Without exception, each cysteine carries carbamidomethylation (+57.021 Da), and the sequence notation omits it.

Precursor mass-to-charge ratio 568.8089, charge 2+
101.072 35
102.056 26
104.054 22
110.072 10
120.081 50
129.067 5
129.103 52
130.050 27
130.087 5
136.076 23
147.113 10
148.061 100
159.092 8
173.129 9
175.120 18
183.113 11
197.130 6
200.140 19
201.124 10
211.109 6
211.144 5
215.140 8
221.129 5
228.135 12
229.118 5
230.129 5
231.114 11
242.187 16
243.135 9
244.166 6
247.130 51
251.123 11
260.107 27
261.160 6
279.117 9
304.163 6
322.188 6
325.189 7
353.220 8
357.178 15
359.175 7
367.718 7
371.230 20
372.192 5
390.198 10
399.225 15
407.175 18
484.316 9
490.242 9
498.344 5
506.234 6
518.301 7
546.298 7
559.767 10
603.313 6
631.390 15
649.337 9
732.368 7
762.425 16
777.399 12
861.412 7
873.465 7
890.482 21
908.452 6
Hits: {"LKEIFMQVE": "very strong, 99%"}
Chemical formula: C52H85N11O15S
Theoretical neutral mass: 1135.5947 Da
Precursor mass error: +7.5 ppm
Share of listed intensity explained: 63%
Backbone bonds with an ion: 7 of 8
Protein match: Myosin-10 (MYH10, P35580)
Position in protein: 1851-1859
Species: Homo sapiens
Cleavage: one end was not made by the enzyme
Fragment ions: 148.061: y(1), 247.130: y(2), 506.234: y(4), 242.187: b(2), 371.230: b(3), 484.316: b(4), 631.390: b(5), 762.425: b(6), 890.482: b(7), 130.050: y(1)-H2O, 229.118: y(2)-H2O, 357.178: y(3)-H2O, 353.220: b(3)-H2O, 873.465: b(7)-NH3, 200.140: int QV-CO, 215.140: int EI-CO, 228.135: int QV, 243.135: int EI, 251.123: int FM-CO, 260.107: int MQ, 261.160: int IF, 279.117: int FM, 359.175: int MQV, 407.175: int FMQ, 518.301: int KEIF, 101.072: Q immonium, 102.056: E immonium, 104.054: M immonium, 120.081: F immonium

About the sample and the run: The sample originates from Homo sapiens. Conditions of this sample: strain: SK-MEL-103; material: cells; treatment: bait: FLAG-S-NRAS Q61R; extract: tandem affinity purification (anti-FLAG then S-protein). Enzymatic digestion was performed using trypsin. Recorded with HCD fragmentation (instrument: Q Exactive).